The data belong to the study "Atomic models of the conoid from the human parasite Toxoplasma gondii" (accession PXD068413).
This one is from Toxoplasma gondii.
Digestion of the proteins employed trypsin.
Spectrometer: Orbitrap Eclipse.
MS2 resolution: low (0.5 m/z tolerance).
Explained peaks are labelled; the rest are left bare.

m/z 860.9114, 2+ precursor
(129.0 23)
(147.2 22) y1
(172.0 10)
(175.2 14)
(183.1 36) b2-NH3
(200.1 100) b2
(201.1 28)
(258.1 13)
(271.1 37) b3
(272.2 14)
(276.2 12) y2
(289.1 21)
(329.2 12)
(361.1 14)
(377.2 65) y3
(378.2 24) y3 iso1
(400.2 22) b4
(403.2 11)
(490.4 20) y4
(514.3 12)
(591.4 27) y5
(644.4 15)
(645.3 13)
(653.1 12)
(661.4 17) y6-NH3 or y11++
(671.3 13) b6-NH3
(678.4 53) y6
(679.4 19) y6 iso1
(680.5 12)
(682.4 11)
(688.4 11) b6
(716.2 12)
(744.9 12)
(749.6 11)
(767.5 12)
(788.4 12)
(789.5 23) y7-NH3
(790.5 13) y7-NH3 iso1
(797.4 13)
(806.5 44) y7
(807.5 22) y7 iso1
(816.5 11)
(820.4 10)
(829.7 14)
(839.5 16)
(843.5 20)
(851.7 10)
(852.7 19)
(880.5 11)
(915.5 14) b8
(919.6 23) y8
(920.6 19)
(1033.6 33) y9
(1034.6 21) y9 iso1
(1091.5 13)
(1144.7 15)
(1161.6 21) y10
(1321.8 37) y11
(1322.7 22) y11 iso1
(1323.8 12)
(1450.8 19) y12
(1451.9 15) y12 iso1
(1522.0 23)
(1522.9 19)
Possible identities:
1. AQAEC(cam)QNLQSTITEK: 99%
Modifications: carbamidomethylation on C5
Elemental formula: C69H117N21O28S
Error: -0.9 ppm
Intensity explained: 60%
Cleavages seen: 13 of 14
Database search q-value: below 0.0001
Protein match: Uncharacterized protein (TGME49_225340, S8EUD9)
Position in protein: 295-309
Species: Toxoplasma gondii
Precursor neutral mass: 1719.808 Da